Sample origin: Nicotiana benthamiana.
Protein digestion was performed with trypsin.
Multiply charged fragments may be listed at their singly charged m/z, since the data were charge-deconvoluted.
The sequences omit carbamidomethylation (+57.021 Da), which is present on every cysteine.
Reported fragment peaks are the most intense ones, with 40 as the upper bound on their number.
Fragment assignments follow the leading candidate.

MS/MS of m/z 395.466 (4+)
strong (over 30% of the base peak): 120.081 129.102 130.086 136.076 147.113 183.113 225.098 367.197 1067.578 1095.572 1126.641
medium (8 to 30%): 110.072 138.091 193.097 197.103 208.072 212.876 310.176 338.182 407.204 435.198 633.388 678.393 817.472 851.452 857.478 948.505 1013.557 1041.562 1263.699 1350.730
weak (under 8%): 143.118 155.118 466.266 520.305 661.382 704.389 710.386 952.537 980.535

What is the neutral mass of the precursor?
Take the m/z, subtract 1.00728, multiply what remains by 4, and you get 1577.835 Da.

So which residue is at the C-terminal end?
K, that is, lysine.

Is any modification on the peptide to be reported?
No, none to report.

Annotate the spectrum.
147.11: y1 +K, 310.18: y2 +Y, 367.20: y3 +G, 466.27: y4 +V, 710.39: y6 +PF, 1013.56: y8 +FR, 1126.64: y9 +I, 1263.70: y10 +H, 1350.73: y11 +S, 129.10: y1-H2O, 130.09: y1-NH3, 435.20: b4-H2O, 851.45: b7-H2O, 948.51: b8-H2O, 1095.57: b9-H2O, 197.10: internal SH-CO, 225.10: internal SH, 338.18: internal SHI, 110.07: imm. H, 120.08: imm. F, 136.08: imm. Y

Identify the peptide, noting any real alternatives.
* EVSHIFRPFVGYK | 0.99

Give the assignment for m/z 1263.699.
At m/z 1263.699: y10, corresponding to the last 10 residues (HIFRPFVGYK), charge 1+.

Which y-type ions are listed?
y1, y2, y3, y4, y6, y8, y9, y10 and y11.

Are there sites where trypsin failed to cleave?
No site was missed.

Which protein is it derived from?
U1 small nuclear ribonucleoprotein A-like isoform X1 (LOC104225820, A0A1U7WFH3, Nicotiana sylvestris), residues 148 to 160; the same sequence is also encoded elsewhere (other genes: 1).